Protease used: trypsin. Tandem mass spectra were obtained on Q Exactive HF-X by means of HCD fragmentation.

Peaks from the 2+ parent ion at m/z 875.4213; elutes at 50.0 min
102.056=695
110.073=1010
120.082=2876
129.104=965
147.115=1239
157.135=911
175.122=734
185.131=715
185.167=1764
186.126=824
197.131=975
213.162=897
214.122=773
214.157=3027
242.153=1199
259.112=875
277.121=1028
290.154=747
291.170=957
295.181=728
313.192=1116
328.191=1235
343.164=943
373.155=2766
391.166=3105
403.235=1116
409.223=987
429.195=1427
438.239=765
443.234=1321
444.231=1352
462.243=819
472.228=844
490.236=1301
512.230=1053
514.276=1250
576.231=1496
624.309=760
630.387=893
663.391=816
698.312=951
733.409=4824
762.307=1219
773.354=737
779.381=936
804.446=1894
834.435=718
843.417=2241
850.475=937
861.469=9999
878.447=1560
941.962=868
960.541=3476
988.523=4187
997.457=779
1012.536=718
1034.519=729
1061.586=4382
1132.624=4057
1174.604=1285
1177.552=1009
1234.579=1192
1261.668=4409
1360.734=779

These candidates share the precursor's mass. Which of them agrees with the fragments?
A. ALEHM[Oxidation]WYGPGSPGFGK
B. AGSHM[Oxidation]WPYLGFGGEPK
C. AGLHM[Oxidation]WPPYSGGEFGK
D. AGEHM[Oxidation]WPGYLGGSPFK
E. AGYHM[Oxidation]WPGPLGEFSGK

AGYHM[Oxidation]WPGPLGEFSGK, choice E. Tally of matched b and y ions: 2 for A, 1 for B, 2 for C, 1 for D and 9 for E.

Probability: 99%
Assignments: Imm-E (102.056); Imm-H (110.073); Imm-F (120.082); y1-H2O (129.104); y1 (147.115); y2-H2O (186.126); y3 (291.170); b4 (429.195); y4 (438.239); b5-CH4SO (512.230); b5 (576.231); y6 (624.309); b6-CH4SO (698.312); b6 (762.307); p-CH4SO++ (843.417); y10 (988.523); y11 (1174.604)
Probably co-isolated: EFNVEATVGAPQVAYR [z=2] - y1 (175.122); b2 (277.121); b3 (391.166); y3 (409.223); b4 (490.236); y6 (733.409); y7 (804.446); y8 (861.469); y9 (960.541); y10 (1061.586); y11 (1132.624); y12 (1261.668); y13 (1360.734)